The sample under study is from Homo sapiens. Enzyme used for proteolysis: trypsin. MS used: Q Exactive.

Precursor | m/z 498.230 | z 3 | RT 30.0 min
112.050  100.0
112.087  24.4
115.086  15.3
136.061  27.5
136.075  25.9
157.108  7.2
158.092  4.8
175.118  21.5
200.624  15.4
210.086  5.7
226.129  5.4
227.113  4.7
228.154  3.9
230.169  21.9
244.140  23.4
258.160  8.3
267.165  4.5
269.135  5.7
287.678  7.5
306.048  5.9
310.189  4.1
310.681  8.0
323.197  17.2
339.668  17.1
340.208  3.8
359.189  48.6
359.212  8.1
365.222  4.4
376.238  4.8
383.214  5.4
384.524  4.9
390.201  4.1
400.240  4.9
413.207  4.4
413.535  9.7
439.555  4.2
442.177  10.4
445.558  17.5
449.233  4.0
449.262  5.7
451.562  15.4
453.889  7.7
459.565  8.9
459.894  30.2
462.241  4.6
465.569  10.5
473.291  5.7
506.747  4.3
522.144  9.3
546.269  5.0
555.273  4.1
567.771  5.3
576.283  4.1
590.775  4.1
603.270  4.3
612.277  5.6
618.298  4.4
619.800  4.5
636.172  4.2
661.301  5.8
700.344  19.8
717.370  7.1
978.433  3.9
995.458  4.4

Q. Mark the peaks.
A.
175.118 y_1
359.212 b_1
258.160 b_2 2+
717.370 b_4
359.189 b_4 2+
995.458 b_6
576.283 b_7 2+
157.108 y_1-H2O
158.092 y_1-NH3
244.140 y_2-H3PO4
400.240 y_3-H3PO4
200.624 y_3-H3PO4 2+
339.668 y_5-H3PO4 2+
700.344 b_4-NH3
978.433 b_6-NH3
567.771 b_7-NH3 2+
465.569 precursor-H3PO4 3+
112.087 imm(R-NH3)
136.075 imm(Y)
230.169 tag ion

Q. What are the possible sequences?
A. [+229.1629]-ERSDYDRS[+79.9663]R, firm

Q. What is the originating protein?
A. Serrate RNA effector molecule homolog (SRRT, Q9BXP5), residues 19 to 27.

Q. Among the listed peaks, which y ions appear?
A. y1.